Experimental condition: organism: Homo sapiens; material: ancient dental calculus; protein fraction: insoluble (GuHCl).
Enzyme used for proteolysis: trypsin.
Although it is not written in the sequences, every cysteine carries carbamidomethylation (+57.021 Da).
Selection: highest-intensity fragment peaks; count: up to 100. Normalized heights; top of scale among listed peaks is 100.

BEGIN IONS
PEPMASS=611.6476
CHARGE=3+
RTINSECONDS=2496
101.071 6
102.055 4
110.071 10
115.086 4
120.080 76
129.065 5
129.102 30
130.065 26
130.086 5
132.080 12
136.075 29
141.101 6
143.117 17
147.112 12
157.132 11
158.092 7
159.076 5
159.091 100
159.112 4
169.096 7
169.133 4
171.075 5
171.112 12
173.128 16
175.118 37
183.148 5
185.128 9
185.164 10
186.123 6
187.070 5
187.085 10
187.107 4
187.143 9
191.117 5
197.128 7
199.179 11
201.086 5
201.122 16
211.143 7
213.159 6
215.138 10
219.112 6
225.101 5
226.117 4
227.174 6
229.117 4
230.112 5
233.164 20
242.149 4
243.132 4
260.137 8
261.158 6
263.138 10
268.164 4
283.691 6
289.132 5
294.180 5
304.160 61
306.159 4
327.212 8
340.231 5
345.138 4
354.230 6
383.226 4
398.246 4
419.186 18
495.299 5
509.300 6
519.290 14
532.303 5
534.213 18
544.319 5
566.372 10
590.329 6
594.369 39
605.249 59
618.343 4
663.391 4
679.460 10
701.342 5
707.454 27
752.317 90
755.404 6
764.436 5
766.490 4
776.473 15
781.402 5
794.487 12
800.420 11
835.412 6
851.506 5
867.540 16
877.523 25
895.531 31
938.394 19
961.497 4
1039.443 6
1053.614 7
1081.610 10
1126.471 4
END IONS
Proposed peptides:
* LGRPAVLSTWFADDER 99%
Elemental formula: C82H125N23O25
Calculated monoisotopic mass: 1831.9217 Da
Mass error: -0.4 ppm
Explained intensity: 66%
Observed mass: 1831.921 Da
Fragment assignments: 175.118 -> y_1, 304.160 -> y_2, 419.186 -> y_3, 534.213 -> y_4, 605.249 -> y_5, 752.317 -> y_6, 938.394 -> y_7, 1039.443 -> y_8, 1126.471 -> y_9, 171.112 -> b_2, 327.212 -> b_3, 495.299 -> b_5, 594.369 -> b_6, 707.454 -> b_7, 354.230 -> b_7(2+), 794.487 -> b_8, 895.531 -> b_9, 1081.610 -> b_10, 158.092 -> y_1-NH3, 776.473 -> b_8-H2O, 877.523 -> b_9-H2O, 532.303 -> b_10-H2O(2+), 143.117 -> a_2, 566.372 -> a_6, 679.460 -> a_7, 766.490 -> a_8, 867.540 -> a_9, 1053.614 -> a_10, 141.101 -> int(PA-CO), 159.076 -> int(AD-CO), 169.096 -> int(PA), 173.128 -> int(LS-CO), 185.164 -> int(VL-CO), 187.070 -> int(AD), 191.117 -> int(FA-CO), 201.122 -> int(LS), 213.159 -> int(VL), 219.112 -> int(FA), 268.164 -> int(PAV), 102.055 -> Imm-E, 120.080 -> Imm-F, 159.091 -> Imm-W